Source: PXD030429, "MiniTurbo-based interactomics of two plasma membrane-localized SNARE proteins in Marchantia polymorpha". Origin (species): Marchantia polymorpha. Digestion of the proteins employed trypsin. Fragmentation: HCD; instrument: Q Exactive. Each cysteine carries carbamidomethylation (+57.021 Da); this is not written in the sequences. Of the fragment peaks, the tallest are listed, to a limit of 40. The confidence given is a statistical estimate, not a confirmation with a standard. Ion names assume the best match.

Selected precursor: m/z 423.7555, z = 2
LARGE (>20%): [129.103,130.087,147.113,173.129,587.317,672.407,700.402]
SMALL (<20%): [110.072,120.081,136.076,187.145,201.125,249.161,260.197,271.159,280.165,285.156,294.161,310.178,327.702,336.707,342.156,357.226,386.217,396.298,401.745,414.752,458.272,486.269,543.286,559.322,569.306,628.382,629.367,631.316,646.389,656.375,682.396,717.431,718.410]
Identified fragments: {"147.11": "y1", "260.20": "y2", "646.39": "y5", "201.13": "b2", "357.23": "b3", "486.27": "b4", "587.32": "b5", "294.16": "b5^2+", "700.40": "b6", "129.10": "y1-18", "130.09": "y1-17", "628.38": "y5-18", "629.37": "y5-17", "569.31": "b5-18", "285.16": "b5-18^2+", "682.40": "b6-18", "173.13": "a2", "458.27": "a4", "559.32": "a5", "672.41": "a6", "414.75": "p-18^2+"}
Proposed peptide: SLRETIK (very high)
Modified residues: none
Molecular formula: C36H67N11O12
Precursor mass error: -0.7 ppm
Share of listed intensity explained: 78%
Source protein: ATP synthase subunit beta, chloroplastic (atpB, P06284)
Measured neutral mass: 845.496 Da
Order not fixed by the main ion series: S1-L2